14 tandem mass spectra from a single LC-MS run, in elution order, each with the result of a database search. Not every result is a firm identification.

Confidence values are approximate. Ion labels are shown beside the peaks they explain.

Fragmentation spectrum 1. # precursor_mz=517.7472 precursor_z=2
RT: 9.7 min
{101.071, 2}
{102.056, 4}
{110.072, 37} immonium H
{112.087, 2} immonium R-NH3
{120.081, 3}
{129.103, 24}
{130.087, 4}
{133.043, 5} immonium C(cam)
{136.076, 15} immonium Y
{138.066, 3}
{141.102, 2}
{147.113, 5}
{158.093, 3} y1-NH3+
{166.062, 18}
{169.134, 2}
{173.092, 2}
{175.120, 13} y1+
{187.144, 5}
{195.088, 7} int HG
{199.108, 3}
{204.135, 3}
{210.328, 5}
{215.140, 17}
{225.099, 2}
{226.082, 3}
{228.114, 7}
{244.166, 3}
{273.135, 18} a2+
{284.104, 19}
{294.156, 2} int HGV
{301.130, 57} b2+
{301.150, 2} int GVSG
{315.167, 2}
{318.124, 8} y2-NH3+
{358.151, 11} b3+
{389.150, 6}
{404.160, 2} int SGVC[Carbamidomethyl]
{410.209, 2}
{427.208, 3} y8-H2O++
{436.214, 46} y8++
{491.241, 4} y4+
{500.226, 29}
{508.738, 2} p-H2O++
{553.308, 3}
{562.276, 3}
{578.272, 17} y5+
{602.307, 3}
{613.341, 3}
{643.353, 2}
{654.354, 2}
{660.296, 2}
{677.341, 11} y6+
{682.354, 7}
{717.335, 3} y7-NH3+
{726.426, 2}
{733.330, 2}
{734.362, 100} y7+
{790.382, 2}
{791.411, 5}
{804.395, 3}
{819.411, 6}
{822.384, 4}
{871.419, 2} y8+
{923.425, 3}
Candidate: YHGVSGVC[Carbamidomethyl]R [0.99]

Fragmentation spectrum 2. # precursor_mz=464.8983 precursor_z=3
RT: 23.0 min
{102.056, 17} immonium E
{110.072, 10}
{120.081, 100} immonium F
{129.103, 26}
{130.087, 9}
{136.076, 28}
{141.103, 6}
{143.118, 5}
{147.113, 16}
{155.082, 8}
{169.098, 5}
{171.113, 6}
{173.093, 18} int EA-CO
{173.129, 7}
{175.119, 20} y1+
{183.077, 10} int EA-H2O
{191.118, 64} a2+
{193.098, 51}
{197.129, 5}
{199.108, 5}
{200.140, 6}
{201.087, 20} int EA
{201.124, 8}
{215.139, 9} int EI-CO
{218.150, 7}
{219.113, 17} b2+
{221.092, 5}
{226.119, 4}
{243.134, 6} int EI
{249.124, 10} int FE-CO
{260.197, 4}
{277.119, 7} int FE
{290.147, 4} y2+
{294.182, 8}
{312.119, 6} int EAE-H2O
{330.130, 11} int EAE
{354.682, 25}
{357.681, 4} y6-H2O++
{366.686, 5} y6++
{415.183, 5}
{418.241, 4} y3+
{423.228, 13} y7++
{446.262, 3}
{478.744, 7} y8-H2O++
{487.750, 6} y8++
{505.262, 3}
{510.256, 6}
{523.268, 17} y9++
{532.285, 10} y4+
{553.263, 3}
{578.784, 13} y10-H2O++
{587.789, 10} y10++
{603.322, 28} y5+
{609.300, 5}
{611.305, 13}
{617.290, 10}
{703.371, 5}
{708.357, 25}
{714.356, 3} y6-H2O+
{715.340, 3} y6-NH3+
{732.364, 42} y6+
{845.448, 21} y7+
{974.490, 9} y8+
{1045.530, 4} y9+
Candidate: AFEAEIEANKDR [0.99]

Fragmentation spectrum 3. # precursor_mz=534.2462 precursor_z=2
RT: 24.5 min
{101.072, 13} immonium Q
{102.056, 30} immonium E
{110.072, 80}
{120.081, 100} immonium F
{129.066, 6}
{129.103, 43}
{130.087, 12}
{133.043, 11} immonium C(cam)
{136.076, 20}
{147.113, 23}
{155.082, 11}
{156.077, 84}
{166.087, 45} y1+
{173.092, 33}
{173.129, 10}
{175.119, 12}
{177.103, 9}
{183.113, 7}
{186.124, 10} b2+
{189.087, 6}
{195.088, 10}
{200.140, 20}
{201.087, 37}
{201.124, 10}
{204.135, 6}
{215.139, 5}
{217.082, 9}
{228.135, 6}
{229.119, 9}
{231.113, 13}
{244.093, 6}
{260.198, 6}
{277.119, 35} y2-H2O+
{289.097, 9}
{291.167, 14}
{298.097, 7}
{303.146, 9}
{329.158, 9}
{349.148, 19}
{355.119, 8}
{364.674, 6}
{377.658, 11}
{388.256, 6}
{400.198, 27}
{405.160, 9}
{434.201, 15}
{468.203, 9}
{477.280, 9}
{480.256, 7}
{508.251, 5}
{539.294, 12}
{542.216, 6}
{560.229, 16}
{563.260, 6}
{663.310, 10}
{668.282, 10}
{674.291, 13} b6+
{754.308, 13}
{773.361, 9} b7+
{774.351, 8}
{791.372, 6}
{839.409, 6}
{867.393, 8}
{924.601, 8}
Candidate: GKEAC[Carbamidomethyl]QVEF [0.60] / something unlisted [0.40]

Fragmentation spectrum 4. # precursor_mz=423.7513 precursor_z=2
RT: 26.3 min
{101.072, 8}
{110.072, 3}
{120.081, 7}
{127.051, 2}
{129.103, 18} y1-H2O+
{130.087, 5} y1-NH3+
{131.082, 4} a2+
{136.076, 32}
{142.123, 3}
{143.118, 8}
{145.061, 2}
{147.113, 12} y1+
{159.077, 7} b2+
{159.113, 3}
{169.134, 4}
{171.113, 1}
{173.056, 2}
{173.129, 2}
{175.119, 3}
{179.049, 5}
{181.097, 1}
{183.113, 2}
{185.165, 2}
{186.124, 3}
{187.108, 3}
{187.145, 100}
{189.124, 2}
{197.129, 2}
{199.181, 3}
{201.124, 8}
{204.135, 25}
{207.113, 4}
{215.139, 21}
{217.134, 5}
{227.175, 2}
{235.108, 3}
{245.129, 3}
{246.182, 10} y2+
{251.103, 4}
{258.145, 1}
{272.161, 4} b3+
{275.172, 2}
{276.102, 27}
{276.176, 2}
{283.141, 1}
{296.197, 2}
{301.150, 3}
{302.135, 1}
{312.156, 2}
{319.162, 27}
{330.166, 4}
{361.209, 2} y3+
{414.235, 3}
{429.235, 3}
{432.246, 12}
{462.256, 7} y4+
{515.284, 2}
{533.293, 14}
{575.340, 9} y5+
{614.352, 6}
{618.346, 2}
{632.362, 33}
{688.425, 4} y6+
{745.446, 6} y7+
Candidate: TGLITDVK [0.90]

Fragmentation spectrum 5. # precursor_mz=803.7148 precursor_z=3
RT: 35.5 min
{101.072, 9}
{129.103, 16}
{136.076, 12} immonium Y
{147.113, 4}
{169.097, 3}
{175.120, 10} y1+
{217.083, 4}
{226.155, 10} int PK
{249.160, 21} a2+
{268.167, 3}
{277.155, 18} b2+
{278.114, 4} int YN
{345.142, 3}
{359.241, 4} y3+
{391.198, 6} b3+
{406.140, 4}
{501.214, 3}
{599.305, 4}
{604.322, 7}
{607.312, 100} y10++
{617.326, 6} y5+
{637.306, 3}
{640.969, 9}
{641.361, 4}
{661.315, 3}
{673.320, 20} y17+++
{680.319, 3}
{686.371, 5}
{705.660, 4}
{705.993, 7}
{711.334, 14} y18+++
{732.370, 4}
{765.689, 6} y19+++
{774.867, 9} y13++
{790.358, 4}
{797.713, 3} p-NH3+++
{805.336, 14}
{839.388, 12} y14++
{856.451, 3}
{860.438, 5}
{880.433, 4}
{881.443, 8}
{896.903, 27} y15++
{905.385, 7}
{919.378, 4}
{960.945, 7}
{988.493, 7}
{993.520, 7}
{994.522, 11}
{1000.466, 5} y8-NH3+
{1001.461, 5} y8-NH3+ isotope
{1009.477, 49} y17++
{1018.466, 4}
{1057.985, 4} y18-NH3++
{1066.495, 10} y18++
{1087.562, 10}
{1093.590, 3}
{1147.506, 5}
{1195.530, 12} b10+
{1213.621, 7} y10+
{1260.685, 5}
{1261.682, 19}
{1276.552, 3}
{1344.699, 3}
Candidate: LYNPKDEGYDPVERDEEIAR as its M+1 isotope [0.90]

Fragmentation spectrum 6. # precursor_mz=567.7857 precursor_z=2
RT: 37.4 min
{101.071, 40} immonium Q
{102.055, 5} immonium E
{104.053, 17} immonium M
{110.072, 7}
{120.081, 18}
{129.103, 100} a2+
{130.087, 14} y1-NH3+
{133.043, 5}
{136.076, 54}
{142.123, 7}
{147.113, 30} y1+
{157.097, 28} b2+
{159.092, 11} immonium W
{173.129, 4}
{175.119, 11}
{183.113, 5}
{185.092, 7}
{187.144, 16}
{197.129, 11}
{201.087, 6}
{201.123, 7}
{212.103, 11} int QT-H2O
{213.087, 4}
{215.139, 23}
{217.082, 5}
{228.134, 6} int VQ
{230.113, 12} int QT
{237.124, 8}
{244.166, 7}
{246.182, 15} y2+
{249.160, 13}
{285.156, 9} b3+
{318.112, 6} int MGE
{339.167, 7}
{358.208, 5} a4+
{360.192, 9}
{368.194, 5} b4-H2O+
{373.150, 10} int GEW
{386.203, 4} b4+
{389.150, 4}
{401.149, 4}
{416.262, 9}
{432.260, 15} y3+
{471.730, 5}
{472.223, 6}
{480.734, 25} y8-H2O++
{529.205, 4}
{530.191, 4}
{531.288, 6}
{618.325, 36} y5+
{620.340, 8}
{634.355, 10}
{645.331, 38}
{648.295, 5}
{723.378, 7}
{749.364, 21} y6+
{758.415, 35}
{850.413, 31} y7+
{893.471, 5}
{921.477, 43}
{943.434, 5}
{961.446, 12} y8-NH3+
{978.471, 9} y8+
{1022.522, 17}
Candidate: GVQTMGEWVK [0.99]

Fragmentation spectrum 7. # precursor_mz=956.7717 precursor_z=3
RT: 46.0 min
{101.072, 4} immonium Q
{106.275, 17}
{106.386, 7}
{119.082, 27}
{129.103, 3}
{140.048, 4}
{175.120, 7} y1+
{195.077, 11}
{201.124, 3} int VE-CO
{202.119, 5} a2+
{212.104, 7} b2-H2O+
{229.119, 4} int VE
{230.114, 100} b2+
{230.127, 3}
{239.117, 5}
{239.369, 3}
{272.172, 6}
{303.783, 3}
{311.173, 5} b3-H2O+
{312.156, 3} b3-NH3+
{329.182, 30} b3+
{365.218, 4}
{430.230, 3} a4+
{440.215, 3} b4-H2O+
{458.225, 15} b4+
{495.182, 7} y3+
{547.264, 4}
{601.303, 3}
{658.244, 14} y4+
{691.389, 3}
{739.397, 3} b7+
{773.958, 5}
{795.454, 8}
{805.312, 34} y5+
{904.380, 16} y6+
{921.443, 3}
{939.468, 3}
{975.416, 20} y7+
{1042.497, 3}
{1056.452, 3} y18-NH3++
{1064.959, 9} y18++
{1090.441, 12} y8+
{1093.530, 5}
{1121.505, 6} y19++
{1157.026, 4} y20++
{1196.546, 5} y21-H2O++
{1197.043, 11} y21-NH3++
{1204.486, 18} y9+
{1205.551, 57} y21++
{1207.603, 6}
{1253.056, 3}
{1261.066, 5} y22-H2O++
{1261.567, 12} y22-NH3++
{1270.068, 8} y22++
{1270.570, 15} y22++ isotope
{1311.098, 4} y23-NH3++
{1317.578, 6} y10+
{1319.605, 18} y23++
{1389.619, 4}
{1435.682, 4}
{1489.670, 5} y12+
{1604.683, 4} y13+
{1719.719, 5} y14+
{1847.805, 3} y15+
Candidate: TQVEPALGSHKDDTALNDAVFYC[Carbamidomethyl]C[Carbamidomethyl]R as its M+1 isotope [0.90]

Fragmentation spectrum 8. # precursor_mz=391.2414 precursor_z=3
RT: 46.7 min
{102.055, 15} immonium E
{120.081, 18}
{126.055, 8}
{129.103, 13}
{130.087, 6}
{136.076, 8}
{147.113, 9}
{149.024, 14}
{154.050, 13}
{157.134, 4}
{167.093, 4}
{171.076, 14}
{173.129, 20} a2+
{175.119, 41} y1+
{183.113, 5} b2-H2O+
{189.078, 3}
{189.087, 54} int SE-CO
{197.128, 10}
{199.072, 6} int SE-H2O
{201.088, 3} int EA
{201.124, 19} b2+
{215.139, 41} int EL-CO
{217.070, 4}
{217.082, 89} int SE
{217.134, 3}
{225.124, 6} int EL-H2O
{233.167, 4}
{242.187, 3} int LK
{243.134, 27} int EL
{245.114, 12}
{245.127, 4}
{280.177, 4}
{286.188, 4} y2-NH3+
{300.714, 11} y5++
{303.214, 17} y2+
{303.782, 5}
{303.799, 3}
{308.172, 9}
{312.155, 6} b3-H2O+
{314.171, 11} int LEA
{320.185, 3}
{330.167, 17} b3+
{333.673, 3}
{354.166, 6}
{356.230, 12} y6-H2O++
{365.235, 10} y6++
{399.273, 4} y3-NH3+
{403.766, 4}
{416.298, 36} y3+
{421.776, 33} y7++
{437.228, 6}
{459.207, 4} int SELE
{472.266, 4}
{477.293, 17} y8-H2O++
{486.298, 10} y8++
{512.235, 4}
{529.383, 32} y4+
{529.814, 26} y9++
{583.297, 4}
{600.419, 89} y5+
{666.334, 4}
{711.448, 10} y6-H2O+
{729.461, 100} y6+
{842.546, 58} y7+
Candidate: ISELEALLKR [0.99]

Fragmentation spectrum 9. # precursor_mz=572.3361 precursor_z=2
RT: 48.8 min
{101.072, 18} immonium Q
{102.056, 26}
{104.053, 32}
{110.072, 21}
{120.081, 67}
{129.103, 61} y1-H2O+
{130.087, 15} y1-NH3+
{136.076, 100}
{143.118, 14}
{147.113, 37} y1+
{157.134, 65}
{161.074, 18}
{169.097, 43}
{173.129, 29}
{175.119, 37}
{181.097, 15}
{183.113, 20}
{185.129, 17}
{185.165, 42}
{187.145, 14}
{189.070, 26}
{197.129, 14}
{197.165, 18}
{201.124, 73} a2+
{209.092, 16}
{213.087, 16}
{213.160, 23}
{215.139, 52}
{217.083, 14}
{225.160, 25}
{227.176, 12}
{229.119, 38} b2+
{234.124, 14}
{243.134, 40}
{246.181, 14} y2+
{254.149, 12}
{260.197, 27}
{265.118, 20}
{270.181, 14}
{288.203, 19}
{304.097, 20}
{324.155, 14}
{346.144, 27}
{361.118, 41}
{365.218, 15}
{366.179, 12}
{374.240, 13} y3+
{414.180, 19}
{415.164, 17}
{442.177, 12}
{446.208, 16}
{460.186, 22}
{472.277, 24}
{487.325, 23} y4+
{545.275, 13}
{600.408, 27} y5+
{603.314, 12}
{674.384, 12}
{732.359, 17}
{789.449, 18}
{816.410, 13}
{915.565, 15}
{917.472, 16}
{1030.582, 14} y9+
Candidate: LDDTVILQVK [0.98]

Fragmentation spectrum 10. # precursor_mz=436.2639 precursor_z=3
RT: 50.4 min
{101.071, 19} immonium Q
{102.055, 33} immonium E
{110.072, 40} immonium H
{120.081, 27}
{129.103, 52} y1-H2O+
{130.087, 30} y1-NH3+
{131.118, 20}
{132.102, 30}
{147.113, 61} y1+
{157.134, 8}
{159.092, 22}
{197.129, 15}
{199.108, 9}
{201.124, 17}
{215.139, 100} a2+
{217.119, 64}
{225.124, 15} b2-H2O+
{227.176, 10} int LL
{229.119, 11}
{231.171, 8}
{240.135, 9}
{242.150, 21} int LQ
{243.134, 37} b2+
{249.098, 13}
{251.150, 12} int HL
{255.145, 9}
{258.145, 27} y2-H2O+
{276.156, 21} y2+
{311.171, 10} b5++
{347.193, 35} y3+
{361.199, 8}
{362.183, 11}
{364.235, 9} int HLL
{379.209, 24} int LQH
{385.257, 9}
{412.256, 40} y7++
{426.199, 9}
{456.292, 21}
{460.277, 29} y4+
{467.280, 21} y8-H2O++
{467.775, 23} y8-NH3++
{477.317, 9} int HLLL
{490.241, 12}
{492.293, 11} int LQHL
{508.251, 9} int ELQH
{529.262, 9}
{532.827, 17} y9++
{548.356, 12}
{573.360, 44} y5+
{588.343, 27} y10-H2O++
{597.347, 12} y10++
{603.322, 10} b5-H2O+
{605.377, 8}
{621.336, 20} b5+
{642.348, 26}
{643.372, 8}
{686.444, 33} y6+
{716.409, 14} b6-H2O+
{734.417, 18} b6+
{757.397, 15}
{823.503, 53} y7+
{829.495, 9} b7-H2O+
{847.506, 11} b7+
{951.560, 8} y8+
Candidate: LELQHLLLAEK [0.99]

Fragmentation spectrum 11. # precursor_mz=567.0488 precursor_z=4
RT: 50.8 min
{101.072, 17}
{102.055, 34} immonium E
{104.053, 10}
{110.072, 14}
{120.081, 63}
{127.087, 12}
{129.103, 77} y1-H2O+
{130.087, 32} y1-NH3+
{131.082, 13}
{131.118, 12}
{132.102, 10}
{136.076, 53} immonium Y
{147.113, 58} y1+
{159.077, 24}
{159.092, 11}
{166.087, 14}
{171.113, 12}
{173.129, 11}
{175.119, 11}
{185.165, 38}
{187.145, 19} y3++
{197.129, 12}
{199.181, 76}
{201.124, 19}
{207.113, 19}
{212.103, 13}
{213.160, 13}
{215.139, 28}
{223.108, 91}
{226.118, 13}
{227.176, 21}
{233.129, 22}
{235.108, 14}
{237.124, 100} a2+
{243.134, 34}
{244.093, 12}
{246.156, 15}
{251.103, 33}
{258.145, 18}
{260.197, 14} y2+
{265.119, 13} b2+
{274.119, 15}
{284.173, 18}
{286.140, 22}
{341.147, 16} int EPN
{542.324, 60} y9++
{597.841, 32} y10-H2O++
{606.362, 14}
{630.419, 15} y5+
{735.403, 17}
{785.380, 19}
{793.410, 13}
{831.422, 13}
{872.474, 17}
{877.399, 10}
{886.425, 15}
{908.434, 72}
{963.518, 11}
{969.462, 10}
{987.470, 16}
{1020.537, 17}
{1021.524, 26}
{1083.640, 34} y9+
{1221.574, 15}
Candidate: TYDKDASGTIEPNELKELLK as its M+1 isotope [0.90]

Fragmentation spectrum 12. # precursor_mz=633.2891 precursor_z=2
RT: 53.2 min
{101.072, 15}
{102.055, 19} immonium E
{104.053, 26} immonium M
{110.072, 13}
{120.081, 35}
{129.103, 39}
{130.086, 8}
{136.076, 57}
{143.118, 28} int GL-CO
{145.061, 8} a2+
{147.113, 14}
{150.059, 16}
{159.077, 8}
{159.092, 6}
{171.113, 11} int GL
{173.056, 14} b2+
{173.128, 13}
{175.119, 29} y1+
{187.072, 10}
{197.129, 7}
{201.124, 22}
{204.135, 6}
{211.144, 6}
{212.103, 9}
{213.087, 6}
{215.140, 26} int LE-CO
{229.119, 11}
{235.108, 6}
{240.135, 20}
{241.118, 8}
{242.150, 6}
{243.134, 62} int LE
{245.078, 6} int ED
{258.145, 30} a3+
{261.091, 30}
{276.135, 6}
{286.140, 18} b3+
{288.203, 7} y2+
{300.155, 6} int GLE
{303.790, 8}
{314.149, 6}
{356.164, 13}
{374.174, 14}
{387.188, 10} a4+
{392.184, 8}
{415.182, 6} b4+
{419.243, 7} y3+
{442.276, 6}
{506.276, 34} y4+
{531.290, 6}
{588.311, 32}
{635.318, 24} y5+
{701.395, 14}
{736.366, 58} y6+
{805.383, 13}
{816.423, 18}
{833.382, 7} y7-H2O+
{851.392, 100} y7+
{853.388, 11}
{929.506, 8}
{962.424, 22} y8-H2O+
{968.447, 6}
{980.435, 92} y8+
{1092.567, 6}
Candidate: N[Deamidated]GLEDTESMLR [0.98]

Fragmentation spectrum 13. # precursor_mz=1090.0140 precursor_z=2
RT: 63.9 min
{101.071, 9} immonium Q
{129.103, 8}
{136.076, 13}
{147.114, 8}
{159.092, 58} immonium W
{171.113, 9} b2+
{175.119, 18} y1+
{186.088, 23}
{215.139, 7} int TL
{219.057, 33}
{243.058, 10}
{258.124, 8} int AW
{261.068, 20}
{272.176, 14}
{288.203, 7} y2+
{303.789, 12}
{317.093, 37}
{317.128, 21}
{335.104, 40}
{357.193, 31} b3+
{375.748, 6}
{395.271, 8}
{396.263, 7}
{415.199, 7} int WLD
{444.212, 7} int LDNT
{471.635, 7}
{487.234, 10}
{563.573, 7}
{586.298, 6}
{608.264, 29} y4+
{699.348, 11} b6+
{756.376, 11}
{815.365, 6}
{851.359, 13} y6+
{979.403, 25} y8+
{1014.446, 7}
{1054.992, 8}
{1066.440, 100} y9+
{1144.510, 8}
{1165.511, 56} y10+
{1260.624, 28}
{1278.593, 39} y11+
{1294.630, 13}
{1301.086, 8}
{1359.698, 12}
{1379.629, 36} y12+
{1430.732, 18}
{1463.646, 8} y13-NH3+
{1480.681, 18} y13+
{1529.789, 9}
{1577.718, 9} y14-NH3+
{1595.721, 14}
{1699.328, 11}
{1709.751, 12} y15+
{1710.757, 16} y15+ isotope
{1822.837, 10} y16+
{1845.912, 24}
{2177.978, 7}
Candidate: VAWLDNTTLVSGAQDC[Carbamidomethyl]C[Carbamidomethyl]LR [0.90]

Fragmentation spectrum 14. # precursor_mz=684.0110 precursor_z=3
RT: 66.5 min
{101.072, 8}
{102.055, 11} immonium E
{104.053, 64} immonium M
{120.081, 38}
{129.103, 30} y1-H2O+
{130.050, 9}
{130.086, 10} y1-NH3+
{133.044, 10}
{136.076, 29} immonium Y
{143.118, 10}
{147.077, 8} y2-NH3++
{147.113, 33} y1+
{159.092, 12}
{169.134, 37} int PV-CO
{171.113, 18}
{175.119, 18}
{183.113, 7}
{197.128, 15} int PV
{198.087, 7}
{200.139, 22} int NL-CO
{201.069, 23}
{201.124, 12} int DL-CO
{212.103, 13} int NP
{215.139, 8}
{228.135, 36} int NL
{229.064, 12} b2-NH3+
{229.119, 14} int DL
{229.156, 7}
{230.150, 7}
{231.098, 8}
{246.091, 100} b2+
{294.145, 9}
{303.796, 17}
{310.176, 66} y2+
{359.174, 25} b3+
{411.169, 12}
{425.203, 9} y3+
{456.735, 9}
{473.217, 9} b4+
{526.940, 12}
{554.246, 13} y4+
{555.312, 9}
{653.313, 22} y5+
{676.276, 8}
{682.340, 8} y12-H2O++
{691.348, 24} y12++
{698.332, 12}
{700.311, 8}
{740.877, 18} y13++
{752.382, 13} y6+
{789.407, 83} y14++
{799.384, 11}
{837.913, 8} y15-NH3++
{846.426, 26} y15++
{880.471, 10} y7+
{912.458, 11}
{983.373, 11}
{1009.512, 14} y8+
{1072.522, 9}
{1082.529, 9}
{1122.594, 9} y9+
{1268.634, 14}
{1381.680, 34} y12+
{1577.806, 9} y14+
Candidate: MNLNPVGSDLEKVVEDYK [0.99]

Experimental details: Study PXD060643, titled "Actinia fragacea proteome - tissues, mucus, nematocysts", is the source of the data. The sample was obtained from Actinia fragacea. Conditions of this sample: extract: SDT buffer protein extract, trypsin digest. Proteolysis was carried out with trypsin. Mass spectrometer: Q Exactive HF. Fragmentation method: HCD.